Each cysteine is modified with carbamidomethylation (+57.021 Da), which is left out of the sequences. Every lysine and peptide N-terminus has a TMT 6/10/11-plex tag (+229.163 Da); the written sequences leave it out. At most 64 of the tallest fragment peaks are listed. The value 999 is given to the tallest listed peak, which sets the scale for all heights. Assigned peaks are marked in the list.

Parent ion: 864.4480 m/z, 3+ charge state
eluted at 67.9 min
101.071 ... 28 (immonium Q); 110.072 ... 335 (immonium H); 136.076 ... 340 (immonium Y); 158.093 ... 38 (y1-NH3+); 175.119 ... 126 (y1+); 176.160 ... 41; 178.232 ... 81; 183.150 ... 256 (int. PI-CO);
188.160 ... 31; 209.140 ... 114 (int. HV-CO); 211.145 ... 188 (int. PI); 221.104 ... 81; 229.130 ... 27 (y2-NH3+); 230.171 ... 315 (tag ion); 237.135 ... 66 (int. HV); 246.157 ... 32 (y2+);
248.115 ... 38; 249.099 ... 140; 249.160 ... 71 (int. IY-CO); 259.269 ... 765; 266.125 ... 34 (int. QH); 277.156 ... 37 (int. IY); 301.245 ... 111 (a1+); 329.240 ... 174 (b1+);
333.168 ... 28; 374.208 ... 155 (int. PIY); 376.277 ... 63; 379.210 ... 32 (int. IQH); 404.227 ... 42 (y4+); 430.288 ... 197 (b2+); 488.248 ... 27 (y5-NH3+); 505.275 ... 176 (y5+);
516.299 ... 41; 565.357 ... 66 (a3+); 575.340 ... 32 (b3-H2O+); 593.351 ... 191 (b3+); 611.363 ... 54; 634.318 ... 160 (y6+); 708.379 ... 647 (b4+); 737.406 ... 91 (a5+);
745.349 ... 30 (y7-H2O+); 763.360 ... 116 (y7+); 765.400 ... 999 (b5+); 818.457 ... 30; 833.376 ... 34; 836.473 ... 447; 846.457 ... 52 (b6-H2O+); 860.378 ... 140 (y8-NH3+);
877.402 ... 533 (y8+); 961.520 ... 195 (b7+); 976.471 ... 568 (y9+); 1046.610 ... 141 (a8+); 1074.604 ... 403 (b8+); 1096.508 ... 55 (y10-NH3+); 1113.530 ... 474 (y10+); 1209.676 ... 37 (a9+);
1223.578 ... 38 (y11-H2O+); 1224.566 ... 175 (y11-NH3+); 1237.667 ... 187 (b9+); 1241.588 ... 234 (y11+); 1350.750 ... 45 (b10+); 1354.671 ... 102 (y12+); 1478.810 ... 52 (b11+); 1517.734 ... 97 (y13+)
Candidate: VTYN[+0.9840]GVPIYIQHVNEETGTAR
Estimated confidence: high
PTMs: deamidation on N4 | Monoisotopic mass: 2590.3230 Da | Precursor error: -0.3 ppm | Backbone bonds with an ion: 18 of 20 | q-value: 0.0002 | Protein match: Small, acid-soluble spore protein H (sspH, O31552) | Location: 18-38 | Observed mass: 2590.322 Da | Residues whose order the peaks leave open: V6-P7, G18-T19

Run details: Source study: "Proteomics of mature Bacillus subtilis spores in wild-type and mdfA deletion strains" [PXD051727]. Source organism: Bacillus subtilis PY79. Recorded for this sample: strain: PY79; material: mature spores; extract: high pH reversed-phase peptide fraction; fraction: 3. The digesting enzyme was trypsin. The peptides were measured on Orbitrap Fusion.